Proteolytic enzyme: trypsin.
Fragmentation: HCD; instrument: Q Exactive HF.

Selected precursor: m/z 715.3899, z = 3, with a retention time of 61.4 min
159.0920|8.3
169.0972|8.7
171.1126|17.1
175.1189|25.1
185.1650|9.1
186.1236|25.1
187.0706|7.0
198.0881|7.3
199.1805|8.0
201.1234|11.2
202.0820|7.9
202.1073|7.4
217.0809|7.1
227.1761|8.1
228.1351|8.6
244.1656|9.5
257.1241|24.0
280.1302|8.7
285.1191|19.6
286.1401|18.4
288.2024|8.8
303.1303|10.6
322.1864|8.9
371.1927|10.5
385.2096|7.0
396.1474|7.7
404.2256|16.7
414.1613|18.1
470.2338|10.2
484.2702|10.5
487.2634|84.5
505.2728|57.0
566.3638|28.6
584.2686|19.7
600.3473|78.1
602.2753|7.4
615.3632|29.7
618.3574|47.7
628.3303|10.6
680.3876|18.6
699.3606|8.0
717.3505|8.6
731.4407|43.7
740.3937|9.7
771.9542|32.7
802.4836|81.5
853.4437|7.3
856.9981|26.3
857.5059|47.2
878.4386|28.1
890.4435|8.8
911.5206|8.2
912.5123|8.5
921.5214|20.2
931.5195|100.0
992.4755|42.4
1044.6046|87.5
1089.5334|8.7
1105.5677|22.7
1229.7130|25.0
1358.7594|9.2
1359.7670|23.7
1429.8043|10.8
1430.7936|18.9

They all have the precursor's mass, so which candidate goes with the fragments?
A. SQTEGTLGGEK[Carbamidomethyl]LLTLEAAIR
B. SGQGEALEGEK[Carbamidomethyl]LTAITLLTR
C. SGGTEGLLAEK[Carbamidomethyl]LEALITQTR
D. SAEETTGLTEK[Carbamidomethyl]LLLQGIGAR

C. A count of matched b and y ions gives 3 for A, 1 for B, 17 for C and 1 for D.

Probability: 90%
What each peak is: 171.1126 int(GL); 175.1189 y1; 187.0706 int(EG); 199.1805 int(LL-CO); 202.0820 b3; 227.1761 int(LL); 285.1191 b4-H2O; 303.1303 b4; 404.2256 y3; 414.1613 b5-H2O; 487.2634 y4-H2O; 505.2728 y4; 584.2686 b7-H2O; 600.3473 y5-H2O; 602.2753 b7; 615.3632 y10^2+; 618.3574 y5; 731.4407 y6; 802.4836 y7; 856.9981 y15^2+; 857.5059 y15^2+ isotope; 912.5123 y16-H2O^2+; 921.5214 y16^2+; 931.5195 y8; 1044.6046 y9; 1229.7130 y10; 1358.7594 y11; 1429.8043 y12